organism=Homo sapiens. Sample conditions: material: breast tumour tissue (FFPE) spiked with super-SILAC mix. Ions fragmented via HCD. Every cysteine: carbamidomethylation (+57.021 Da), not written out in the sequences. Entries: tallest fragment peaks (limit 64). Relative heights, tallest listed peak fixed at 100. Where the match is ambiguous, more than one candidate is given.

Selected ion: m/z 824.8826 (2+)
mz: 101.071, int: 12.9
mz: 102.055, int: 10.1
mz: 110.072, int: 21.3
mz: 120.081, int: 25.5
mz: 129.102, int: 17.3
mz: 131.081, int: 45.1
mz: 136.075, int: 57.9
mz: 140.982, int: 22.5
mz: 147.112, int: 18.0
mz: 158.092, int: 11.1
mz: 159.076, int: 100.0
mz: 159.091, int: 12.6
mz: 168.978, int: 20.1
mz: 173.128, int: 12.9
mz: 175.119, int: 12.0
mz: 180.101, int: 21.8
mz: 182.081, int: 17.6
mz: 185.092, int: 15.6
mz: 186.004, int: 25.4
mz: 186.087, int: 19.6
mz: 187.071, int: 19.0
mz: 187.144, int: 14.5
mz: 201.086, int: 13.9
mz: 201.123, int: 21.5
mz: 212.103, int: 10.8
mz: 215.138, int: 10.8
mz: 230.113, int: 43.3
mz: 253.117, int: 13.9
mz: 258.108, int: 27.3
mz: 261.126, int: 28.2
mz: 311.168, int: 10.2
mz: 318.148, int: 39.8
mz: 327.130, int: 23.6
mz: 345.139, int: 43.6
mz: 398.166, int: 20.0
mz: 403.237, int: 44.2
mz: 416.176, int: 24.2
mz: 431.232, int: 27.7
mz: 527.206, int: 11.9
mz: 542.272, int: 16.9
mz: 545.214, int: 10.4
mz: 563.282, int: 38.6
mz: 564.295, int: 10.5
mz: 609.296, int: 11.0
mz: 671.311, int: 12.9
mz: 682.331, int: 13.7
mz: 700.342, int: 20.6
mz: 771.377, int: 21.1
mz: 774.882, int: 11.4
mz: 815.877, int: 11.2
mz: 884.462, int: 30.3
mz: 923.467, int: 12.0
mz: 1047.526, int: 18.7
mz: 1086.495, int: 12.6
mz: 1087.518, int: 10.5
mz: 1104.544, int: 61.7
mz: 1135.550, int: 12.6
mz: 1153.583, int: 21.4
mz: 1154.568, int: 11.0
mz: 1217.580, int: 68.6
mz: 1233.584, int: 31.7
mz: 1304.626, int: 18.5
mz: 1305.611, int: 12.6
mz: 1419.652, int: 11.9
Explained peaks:
102.055 Imm-E
110.072 Imm-H
131.081 a2
136.075 Imm-Y
158.092 int(NA-CO)
159.076 b2
182.081 y1
186.087 int(NA)
187.071 int(AD)
201.086 int(AE)
212.103 b3-H2O
230.113 b3
253.117 y2
258.108 int(AAD)
311.168 int(PVN)
327.130 b4-H2O
345.139 b4
398.166 b5-H2O
416.176 b5
527.206 b6-H2O
545.214 b6
563.282 y5
700.342 y6
771.377 y7
815.877 prec-H2O^2+
884.462 y8
1047.526 y9
1086.495 b11
1087.518 y10-NH3
1104.544 y10
1233.584 y11
1304.626 y12
1419.652 y13
Assignment: SAADAEGYLAHPVNAY [firm, 99%]
Modified residues: none; Elemental formula: C73H105N19O25; Monoisotopic mass: 1647.7529 Da; Precursor mass error: -1.4 ppm; Intensity explained: 58%; Bonds covered: 12 of 15; From protein: Prolyl 4-hydroxylase subunit alpha-2 (P4HA2, O15460); Location: 72-87; Neutral mass: 1647.751 Da